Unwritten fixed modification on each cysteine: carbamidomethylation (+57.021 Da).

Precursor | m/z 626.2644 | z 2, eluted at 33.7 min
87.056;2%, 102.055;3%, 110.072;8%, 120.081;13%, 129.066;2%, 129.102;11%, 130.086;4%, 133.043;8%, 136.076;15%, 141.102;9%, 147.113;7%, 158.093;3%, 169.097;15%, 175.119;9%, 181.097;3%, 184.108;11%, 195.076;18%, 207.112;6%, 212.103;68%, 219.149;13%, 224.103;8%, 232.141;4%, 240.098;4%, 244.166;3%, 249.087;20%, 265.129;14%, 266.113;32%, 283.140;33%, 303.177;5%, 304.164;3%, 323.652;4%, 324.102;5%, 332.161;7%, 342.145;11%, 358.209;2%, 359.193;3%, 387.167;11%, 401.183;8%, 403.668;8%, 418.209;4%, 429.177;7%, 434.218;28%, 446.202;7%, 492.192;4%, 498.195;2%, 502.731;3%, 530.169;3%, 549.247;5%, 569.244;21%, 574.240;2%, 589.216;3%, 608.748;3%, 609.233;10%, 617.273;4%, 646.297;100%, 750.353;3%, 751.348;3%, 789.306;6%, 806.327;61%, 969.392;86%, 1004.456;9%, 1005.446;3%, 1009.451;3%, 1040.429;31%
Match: NPAYCPDMAGR
Certainty: confident, 99%
Mods: only the fixed ones
Elemental formula: C51H78N16O17S2
Theoretical neutral mass: 1250.5172 Da
Mass error: -2.4 ppm
Explained intensity: 77%
Bonds covered: 10 of 10
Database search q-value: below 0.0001
Protein: Circularly permuted type 2 ATP-grasp protein (F7D13_05980, A0ABX6EI33)
Observed mass: 1250.514 Da
Ions assigned: a1 (87.06) | int. AG (129.07) | imm(C(cam)) (133.04) | imm(Y) (136.08) | int. PA-CO (141.10) | y1-NH3 (158.09) | int. PA (169.10) | y1 (175.12) | a2 (184.11) | b2-NH3 (195.08) | b2 (212.10) | y2 (232.14) | b3-H2O (265.13) | b3-NH3 (266.11) | b3 (283.14) | y3 (303.18) | y6²⁺ (323.65) | int. YC (324.10) | int. PAY (332.16) | y7²⁺ (403.67) | a4 (418.21) | b4-NH3 (429.18) | y4 (434.22) | b4 (446.20) | int. PAYC (492.19) | y5 (549.25) | y10²⁺ (569.24) | y6 (646.30) | y7-NH3 (789.31) | y7 (806.33) | y8 (969.39) | y9 (1040.43)

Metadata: In terms of species, the sample is from Methylocystis hydrogenophila. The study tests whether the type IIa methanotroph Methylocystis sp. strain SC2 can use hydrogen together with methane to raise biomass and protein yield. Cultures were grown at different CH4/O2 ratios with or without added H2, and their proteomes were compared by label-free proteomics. Peptides were produced with trypsin as the protease. Mass spectrometer used: Q Exactive.